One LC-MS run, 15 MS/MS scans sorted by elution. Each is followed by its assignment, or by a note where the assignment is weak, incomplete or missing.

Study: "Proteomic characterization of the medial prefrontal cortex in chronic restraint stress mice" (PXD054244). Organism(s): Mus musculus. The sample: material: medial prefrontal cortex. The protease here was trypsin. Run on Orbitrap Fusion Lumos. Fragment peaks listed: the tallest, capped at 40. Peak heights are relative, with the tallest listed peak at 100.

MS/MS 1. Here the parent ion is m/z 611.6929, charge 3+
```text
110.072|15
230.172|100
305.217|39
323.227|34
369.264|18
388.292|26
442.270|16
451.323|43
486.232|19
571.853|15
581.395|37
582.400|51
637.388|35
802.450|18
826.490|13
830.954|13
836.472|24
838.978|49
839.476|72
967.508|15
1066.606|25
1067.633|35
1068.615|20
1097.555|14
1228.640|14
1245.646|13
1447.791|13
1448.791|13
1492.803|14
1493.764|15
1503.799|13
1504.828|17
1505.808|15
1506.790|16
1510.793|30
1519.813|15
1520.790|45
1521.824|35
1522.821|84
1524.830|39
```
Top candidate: (tmtpro)-K(tmtpro)ENSEGEK(tmtpro)
Match confidence: fair, 80%
Next best: none of these - speculative, 20%
Marked peaks: y1 451.323 | y3 637.388 | y6 967.508 | b1²⁺ 369.264 | b4 1067.633 | whole tag 305.217

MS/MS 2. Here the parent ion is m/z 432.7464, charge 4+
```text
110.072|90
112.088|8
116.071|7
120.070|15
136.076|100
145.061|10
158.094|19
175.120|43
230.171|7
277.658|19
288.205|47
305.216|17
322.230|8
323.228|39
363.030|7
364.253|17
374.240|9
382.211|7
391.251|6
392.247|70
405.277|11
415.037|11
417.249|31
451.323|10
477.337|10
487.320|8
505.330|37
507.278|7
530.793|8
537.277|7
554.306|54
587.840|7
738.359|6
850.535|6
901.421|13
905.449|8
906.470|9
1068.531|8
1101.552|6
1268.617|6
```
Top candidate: unassigned

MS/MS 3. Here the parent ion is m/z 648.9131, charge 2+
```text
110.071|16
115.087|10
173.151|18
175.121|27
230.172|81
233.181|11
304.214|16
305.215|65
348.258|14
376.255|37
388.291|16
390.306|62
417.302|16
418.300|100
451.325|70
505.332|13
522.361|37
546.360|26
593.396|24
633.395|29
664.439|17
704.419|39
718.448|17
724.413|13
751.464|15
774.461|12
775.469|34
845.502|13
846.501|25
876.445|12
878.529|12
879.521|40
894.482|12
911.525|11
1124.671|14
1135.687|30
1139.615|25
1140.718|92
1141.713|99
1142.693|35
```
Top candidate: (tmtpro)-QLSAAAK(tmtpro)
Match confidence: speculative, 35%
Next best: (tmtpro)-LQSAAAK(tmtpro) - speculative, 30%; none of these - speculative, 35%
These differ by one swap of neighbours.
Marked peaks under the best match: y1 451.325 | y2 522.361 | y3 593.396 | y4 664.439 | y5 751.464 | b2 546.360 | b3 633.395 | b4 704.419 | b5 775.469 | b6 846.501 | y2-NH3 505.332 | whole tag 305.215

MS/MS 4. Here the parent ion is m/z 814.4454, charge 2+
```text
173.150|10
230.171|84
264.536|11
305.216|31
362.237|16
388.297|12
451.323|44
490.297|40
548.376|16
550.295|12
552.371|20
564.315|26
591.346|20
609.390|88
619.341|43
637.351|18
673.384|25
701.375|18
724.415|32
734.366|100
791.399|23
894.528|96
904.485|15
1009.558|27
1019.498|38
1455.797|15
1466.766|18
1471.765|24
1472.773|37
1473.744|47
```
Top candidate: unassigned

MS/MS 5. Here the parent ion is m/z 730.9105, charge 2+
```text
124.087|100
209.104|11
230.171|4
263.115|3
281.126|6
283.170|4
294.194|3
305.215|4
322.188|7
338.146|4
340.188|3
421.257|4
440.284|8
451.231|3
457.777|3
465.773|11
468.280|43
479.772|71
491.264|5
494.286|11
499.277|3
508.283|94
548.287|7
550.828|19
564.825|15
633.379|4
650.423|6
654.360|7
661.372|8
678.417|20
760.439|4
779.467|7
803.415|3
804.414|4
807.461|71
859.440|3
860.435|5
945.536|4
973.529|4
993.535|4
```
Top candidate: no confident match

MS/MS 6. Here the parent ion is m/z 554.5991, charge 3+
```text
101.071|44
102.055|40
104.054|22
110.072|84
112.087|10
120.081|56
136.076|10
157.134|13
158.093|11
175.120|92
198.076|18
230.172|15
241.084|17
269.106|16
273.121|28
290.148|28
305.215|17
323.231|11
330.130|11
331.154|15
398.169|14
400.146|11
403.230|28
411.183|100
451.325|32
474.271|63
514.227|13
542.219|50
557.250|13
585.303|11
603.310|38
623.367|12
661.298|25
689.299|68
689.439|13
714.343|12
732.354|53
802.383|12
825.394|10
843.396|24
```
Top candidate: no confident match

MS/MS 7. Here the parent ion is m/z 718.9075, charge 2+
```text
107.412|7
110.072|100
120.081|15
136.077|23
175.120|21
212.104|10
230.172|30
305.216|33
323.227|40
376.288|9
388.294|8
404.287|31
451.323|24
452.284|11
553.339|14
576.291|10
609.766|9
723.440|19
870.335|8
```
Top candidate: unassigned

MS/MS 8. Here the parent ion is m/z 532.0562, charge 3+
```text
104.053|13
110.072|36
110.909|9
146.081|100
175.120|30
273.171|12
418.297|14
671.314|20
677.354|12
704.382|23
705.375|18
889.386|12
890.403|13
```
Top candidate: unknown

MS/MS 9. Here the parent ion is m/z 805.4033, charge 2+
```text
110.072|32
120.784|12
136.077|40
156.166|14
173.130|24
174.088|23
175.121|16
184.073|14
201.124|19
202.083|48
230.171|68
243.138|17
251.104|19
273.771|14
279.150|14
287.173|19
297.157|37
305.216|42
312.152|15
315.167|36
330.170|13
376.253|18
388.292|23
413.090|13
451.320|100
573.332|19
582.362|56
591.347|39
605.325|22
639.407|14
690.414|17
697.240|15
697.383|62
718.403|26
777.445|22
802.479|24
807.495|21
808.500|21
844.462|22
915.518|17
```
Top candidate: no peptide assigned

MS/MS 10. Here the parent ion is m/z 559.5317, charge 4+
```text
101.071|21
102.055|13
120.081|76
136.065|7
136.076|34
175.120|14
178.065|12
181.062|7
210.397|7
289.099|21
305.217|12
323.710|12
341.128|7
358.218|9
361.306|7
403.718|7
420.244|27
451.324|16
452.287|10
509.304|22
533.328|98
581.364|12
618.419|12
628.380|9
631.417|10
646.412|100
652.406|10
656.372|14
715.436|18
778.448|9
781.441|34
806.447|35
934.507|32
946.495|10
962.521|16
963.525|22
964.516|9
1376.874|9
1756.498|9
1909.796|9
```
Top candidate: no peptide assigned

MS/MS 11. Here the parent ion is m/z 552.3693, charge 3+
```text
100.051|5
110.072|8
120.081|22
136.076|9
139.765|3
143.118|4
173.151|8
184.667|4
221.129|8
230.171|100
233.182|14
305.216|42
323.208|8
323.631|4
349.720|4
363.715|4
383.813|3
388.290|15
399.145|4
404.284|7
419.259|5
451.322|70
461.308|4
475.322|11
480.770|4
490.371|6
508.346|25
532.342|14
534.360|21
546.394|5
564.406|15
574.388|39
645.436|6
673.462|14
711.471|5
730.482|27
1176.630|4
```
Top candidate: (tmtpro)-GLVVGITFIK(tmtpro)
Match confidence: good, 90%
Next best: none in contention
Precursor mass error: +11.0 ppm
Bond coverage: 7 of 9
Taxon: Mus musculus
Marked peaks: y1 451.322 | y2 564.406 | y3 711.471 | b2 475.322 | b3 574.388 | b4 673.462 | b5 730.482 | y7-H2O²⁺ 532.342 | a3 546.394 | Imm-F 120.081 | whole tag 305.216

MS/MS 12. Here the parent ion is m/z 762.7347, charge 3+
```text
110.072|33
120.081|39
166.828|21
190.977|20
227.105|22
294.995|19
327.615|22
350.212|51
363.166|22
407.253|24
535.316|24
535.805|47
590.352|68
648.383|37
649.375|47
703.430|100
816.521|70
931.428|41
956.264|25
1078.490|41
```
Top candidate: unassigned

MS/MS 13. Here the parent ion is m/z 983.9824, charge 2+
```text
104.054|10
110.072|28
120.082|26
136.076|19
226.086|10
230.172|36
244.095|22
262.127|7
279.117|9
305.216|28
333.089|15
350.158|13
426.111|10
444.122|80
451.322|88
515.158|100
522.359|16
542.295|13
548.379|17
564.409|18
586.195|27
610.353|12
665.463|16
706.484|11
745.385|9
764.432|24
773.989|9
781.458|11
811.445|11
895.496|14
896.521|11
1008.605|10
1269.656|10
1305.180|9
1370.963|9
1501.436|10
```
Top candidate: unidentified

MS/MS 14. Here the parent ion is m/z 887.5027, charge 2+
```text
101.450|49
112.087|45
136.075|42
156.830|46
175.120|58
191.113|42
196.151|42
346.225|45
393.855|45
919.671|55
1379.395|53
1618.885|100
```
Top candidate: no peptide assigned

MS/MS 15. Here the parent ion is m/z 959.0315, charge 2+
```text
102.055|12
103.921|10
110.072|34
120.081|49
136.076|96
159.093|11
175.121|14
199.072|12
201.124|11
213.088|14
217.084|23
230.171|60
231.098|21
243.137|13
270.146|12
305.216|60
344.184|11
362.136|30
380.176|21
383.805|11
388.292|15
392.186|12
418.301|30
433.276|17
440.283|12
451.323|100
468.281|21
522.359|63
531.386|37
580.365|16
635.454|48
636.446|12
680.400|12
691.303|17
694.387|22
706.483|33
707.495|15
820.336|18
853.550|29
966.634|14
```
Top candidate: no confident match